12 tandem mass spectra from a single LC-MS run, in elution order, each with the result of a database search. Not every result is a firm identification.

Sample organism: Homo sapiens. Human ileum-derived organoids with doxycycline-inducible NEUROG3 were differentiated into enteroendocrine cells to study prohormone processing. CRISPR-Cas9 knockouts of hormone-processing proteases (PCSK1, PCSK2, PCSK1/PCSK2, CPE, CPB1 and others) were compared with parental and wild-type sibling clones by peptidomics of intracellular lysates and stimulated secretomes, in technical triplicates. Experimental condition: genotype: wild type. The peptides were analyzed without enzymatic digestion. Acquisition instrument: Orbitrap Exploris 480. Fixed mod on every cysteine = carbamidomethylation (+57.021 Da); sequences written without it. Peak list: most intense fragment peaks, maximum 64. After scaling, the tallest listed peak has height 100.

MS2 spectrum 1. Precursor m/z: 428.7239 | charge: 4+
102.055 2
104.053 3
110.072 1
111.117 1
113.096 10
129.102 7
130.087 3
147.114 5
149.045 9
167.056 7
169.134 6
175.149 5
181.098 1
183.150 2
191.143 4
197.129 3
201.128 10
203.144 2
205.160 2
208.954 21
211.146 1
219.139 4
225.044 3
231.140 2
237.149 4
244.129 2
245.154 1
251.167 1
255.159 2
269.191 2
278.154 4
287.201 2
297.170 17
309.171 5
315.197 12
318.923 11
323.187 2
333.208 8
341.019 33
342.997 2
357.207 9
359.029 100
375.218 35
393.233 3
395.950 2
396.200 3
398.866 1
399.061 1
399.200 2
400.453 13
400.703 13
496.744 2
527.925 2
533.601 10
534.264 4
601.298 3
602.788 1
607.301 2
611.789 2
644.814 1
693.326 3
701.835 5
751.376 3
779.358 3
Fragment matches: 102.055 immonium E; 104.053 immonium M; 183.150 a2; 211.146 b2; 400.453 y14^4+; 400.703 y14^4+ M+1; 644.814 y11^2+; 693.326 y12-NH3^2+; 701.835 y12^2+; 751.376 y13^2+
Sequence: IPVNVPEAQEEMKEV - 0.35
Precursor neutral mass: 1710.866 Da

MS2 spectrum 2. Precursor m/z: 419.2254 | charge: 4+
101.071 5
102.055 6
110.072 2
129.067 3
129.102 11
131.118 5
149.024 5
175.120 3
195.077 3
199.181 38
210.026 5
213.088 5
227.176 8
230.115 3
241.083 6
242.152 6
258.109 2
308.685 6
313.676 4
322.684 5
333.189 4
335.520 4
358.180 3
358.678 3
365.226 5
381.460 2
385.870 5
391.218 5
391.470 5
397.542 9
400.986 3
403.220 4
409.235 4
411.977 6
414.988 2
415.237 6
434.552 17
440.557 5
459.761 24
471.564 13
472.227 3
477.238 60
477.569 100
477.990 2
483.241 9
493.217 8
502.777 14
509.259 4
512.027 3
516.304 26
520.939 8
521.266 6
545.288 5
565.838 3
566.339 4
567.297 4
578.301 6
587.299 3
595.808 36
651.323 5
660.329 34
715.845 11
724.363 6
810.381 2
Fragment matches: 101.071 immonium Q; 102.055 immonium E; 175.120 y1; 199.181 a2; 227.176 b2; 333.189 y3; 335.520 y9^3+; 397.542 y11^3+; 440.557 y12^3+; 483.241 y13^3+; 493.217 y4; 502.777 y9^2+; 520.939 y14^3+; 567.297 y10^2+; 587.299 y11-NH3^2+; 595.808 y11^2+; 651.323 y12-H2O^2+; 660.329 y12^2+; 715.845 y13-NH3^2+; 724.363 y13^2+
Sequence: LLQEGEGRLGKCSAR - 0.99
Error: +2.7 ppm | Organism: Homo sapiens | Precursor neutral mass: 1672.872 Da

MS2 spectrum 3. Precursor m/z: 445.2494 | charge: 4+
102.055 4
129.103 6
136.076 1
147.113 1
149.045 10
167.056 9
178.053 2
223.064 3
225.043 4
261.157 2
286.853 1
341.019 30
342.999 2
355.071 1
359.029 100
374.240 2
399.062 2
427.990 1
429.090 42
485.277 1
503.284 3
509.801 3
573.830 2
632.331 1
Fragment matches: 102.055 immonium E; 129.103 y1-H2O; 136.076 immonium Y; 147.113 y1; 261.157 y2; 374.240 y3; 485.277 y4-H2O; 503.284 y4; 509.801 b8^2+; 573.830 b9^2+; 632.331 y5
Sequence: KIKEKYIDQEELNK - 0.90
Error: +3.6 ppm | Precursor neutral mass: 1776.968 Da

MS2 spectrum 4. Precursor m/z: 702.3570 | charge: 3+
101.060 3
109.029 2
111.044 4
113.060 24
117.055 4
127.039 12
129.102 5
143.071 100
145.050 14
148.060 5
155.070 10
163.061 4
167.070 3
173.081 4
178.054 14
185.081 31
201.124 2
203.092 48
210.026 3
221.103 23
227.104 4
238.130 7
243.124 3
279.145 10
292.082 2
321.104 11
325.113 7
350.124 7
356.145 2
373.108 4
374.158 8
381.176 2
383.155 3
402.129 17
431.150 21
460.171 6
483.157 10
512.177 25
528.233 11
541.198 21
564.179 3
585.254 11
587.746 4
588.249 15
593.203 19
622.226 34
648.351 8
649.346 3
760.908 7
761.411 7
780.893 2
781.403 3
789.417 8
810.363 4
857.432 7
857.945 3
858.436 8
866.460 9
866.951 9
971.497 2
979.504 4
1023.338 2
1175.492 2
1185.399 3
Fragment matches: 148.060 y1; 356.145 y3-H2O; 374.158 y3; 528.233 y5; 585.254 y6; 648.351 b12^2+; 760.908 b14^2+; 761.411 b14^2+ M+1; 789.417 b15^2+; 810.363 y8; 857.432 b8; 857.945 b17-NH3^2+; 858.436 b8 M+1; 866.460 b17^2+; 979.504 b19^2+
Sequence: KVIQGCGNPKVNPQGPGPEE - 0.90
Error: +5.7 ppm | Organism: Homo sapiens | Precursor neutral mass: 2104.049 Da

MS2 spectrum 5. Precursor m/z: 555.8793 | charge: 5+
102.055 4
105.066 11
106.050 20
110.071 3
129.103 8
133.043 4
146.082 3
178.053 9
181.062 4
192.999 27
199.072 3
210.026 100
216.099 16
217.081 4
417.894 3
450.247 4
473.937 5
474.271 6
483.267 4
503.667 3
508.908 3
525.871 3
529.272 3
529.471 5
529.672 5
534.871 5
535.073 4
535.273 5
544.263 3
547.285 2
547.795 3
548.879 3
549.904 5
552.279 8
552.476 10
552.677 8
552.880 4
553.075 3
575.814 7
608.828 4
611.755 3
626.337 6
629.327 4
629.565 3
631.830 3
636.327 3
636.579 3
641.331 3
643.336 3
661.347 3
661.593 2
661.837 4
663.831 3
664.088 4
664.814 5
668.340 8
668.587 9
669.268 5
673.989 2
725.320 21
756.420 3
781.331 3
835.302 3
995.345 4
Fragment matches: 102.055 immonium E; 106.050 y1; 110.071 immonium H; 133.043 immonium C(cam); 217.081 y2-H2O; 417.894 b10^3+; 450.247 b11^3+; 483.267 b12^3+; 508.908 y13^3+; 544.263 b4; 552.279 prec-H2O^5+; 552.476 prec-NH3^5+; 552.677 prec-NH3^5+ M+1; 552.880 prec-NH3^5+ M+2; 575.814 b9^2+; 626.337 b10^2+; 643.336 b5; 673.989 y17^3+; 756.420 b6
Sequence: NRLCVLHEKTPVSEKVTKCCTES - 0.90
Error: +3.2 ppm | Organism: Bos taurus | Precursor neutral mass: 2774.360 Da

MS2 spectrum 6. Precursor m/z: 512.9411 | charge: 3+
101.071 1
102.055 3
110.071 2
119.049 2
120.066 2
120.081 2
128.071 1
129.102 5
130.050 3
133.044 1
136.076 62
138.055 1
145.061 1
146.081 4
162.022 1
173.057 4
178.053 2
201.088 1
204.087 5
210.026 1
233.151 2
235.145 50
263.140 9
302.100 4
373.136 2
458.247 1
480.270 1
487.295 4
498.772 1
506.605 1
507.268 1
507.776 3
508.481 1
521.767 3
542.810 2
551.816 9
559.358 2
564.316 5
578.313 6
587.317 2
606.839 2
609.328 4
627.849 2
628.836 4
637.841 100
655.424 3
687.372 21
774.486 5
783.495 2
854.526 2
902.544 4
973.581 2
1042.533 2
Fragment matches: 101.071 immonium Q; 102.055 y1-H2O; 120.066 y1; 136.076 immonium Y; 145.061 internal GD-CO; 173.057 internal GD; 201.088 internal EA; 233.151 y2; 235.145 a2; 263.140 b2; 302.100 internal GDE; 373.136 internal GDEA; 487.295 y9^2+; 507.268 prec-NH3^3+; 542.810 y10-H2O^2+; 551.816 y10^2+; 559.358 y5; 609.328 y11^2+; 628.836 y12-H2O^2+; 637.841 y12^2+; 687.372 y13^2+; 774.486 y7; 902.544 y8; 973.581 y9
Sequence: YVGDEAQSKRGILT - 0.99
Error: +4.6 ppm | Precursor neutral mass: 1535.801 Da

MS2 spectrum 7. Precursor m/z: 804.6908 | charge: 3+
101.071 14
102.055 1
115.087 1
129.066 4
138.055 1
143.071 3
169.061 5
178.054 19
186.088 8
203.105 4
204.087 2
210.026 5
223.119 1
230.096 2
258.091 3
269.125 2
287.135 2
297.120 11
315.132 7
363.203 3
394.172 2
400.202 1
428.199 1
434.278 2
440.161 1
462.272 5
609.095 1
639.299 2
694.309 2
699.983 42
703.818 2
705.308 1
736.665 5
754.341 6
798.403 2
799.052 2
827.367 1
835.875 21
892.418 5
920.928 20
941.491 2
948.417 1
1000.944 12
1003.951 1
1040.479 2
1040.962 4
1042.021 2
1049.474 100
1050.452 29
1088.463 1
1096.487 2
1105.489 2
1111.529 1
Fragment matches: 101.071 immonium Q; 102.055 a1; 169.061 b2-H2O; 186.088 internal GQ; 203.105 y2; 230.096 internal PC-CO; 258.091 internal PC; 287.135 a3; 297.120 b3-H2O; 315.132 b3; 394.172 b4-H2O; 400.202 y7-H2O^2+; 428.199 internal PCGI; 639.299 y11^2+; 699.983 y18^3+; 703.818 y12^2+; 754.341 y13^2+; 827.367 y14-NH3^2+; 835.875 y14^2+; 892.418 y15^2+; 920.928 y16^2+; 1000.944 y17^2+; 1040.962 y18-NH3^2+; 1049.474 y18^2+; 1096.487 b19-H2O^2+; 1105.489 b19^2+
Sequence: EGQPCGIYTERCGSGLRCQPS - 0.90
Error: +3.7 ppm | Organism: Homo sapiens | Precursor neutral mass: 2411.051 Da

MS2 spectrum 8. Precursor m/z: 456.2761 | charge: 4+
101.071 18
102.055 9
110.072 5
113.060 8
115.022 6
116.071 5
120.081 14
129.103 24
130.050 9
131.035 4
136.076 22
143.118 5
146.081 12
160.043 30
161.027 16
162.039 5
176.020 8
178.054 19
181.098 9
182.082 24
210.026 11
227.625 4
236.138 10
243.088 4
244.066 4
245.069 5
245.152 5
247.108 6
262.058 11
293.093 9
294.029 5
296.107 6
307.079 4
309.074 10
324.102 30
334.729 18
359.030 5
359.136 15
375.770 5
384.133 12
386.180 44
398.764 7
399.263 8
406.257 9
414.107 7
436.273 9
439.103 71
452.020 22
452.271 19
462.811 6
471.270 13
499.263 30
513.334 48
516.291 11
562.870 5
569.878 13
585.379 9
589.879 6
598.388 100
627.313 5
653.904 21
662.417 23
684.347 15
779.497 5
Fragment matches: 101.071 immonium Q; 386.180 b3; 398.764 y7^2+; 399.263 y11^3+; 452.020 prec-NH3^4+; 452.271 prec-NH3^4+ M+1; 462.811 y8^2+; 471.270 a4; 499.263 b4; 513.334 y9^2+; 569.878 y10^2+; 589.879 y11-NH3^2+; 598.388 y11^2+; 653.904 y12-NH3^2+; 662.417 y12^2+; 684.347 b6; 779.497 y7-NH3
Sequence: RDNIQGITKPAIRRLA - 0.90
Error: +3.1 ppm | Organism: Homo sapiens | Precursor neutral mass: 1821.075 Da

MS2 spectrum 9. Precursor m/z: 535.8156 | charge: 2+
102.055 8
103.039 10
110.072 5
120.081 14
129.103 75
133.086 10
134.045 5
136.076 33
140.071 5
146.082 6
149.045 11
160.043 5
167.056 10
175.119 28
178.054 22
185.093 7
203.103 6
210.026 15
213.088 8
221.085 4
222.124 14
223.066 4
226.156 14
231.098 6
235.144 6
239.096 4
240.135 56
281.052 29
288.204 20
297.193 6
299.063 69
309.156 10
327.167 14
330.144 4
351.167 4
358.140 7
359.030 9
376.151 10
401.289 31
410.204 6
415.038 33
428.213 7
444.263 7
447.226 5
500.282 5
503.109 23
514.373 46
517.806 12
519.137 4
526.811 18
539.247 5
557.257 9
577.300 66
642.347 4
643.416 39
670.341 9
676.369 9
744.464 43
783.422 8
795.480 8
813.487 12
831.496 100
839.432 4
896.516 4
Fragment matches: 102.055 immonium E; 175.119 y1; 203.103 internal TE-CO; 213.088 internal TE-H2O; 222.124 b2-H2O; 231.098 internal TE; 240.135 b2; 288.204 y2; 309.156 b3-H2O; 327.167 b3; 401.289 y3; 410.204 b4-H2O; 428.213 b4; 514.373 y4; 526.811 prec-H2O^2+; 539.247 b5-H2O; 557.257 b5; 642.347 a6; 643.416 y5; 670.341 b6; 744.464 y6; 783.422 b7; 813.487 y7-H2O; 831.496 y7; 896.516 b8
Sequence: [Gln->pyro-Glu]-QKSTELLIR - 0.99
Error: +3.3 ppm | Precursor neutral mass: 1069.617 Da

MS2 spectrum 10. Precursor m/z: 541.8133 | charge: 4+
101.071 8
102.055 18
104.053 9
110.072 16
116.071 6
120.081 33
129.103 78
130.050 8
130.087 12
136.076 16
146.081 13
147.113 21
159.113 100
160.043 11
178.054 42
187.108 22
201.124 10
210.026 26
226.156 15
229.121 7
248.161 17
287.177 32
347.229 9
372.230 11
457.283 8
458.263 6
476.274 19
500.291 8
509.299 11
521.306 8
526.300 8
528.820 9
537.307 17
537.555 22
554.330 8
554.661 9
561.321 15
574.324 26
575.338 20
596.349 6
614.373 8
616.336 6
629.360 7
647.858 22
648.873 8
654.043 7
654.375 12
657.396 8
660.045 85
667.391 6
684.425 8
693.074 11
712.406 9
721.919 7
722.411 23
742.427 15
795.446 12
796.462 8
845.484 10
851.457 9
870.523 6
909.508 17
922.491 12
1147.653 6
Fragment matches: 101.071 immonium Q; 102.055 immonium E; 116.071 y2-NH3^2+; 120.081 immonium F; 129.103 y1-H2O; 130.087 y1-NH3; 147.113 y1; 159.113 a2; 187.108 b2; 201.124 internal LS; 226.156 internal PK; 229.121 internal VE; 248.161 y2; 347.229 y3; 457.283 internal LSQK; 458.263 y4-H2O; 476.274 y4; 500.291 b9-H2O^2+; 509.299 b9^2+; 537.307 prec-H2O^4+; 537.555 prec-NH3^4+; 574.324 y10^2+; 575.338 y5; 596.349 b6-H2O; 614.373 b6; 647.858 y11^2+; 648.873 b12-NH3^2+; 657.396 b12^2+; 660.045 y17^3+; 693.074 y18^3+; 721.919 b13^2+; 722.411 y6; 742.427 b7; 795.446 b14^2+; 851.457 y7; 870.523 b8; 909.508 b16^2+; 922.491 y8; 1147.653 y10
Sequence: SVARLSQKFPKAEFVEVTK - 0.99
Error: +8.7 ppm | Organism: Bos taurus | Precursor neutral mass: 2163.224 Da

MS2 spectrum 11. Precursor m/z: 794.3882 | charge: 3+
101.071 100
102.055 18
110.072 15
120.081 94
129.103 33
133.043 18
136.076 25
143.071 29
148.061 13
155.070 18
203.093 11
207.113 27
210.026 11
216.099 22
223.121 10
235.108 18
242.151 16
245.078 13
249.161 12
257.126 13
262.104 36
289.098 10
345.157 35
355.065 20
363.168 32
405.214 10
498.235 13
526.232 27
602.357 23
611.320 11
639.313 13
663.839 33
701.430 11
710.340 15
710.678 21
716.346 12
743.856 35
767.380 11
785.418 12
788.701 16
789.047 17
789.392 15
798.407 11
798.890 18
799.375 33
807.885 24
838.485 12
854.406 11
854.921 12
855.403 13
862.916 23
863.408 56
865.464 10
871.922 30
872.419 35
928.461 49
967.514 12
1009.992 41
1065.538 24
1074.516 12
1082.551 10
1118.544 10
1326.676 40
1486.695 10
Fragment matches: 101.071 immonium Q; 102.055 immonium E; 110.072 immonium H; 120.081 immonium F; 133.043 immonium C(cam); 136.076 immonium Y; 148.061 y1; 207.113 a2; 216.099 internal SQ; 235.108 b2; 242.151 internal LQ; 245.078 y2-NH3; 257.126 internal QQ; 262.104 y2; 289.098 internal QC; 345.157 b3-H2O; 363.168 b3; 405.214 internal QYL; 498.235 a4; 526.232 b4; 602.357 y5; 611.320 a5; 639.313 b5; 663.839 y11^2+; 701.430 y6; 716.346 y17^3+; 743.856 y12^2+; 767.380 b6; 788.701 prec-NH3^3+; 798.890 y13-H2O^2+; 799.375 y13-NH3^2+; 807.885 y13^2+; 838.485 y7; 862.916 y14-H2O^2+; 863.408 y14-NH3^2+; 871.922 y14^2+; 872.419 y14^2+ M+1; 928.461 y15^2+; 967.514 y8; 1009.992 y16^2+; 1065.538 y9-NH3; 1082.551 y9; 1326.676 y11; 1486.695 y12
Sequence: FSQYLQQCPFDEHVKLVNE - 0.90
Error: +11.3 ppm | Organism: Bos taurus | Precursor neutral mass: 2380.143 Da

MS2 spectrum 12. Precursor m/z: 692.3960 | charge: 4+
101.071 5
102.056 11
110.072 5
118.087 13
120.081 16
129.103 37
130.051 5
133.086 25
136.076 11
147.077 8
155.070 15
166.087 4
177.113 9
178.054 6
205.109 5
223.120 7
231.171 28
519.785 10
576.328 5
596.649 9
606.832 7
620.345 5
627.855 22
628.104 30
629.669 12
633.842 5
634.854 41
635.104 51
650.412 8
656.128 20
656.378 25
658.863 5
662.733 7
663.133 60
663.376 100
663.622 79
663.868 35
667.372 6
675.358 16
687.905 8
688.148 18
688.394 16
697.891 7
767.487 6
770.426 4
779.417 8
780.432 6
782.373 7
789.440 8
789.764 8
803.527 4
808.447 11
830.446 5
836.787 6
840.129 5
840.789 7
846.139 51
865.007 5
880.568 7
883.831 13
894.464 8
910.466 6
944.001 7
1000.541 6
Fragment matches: 101.071 immonium Q; 102.056 immonium E; 110.072 immonium H; 118.087 y1; 136.076 immonium Y; 231.171 y2; 519.785 b9^2+; 576.328 b10^2+; 596.649 b15^3+; 629.669 b16^3+; 633.842 b11^2+; 667.372 b17^3+; 688.148 prec-NH3^4+; 688.394 prec-NH3^4+ M+1; 697.891 b12^2+; 767.487 y7; 770.426 b13-H2O^2+; 779.417 b13^2+; 782.373 b7; 789.440 b20^3+; 846.139 b22^3+; 865.007 y15^2+; 880.568 y8; 883.831 b23^3+; 894.464 b15^2+; 910.466 b8; 944.001 b16^2+; 1000.541 b17^2+
Sequence: [Gln->pyro-Glu]-QAEKNVEKKIDKYTEVLKTHGLLV - 0.99
Error: +8.0 ppm | Organism: Homo sapiens | Precursor neutral mass: 2765.555 Da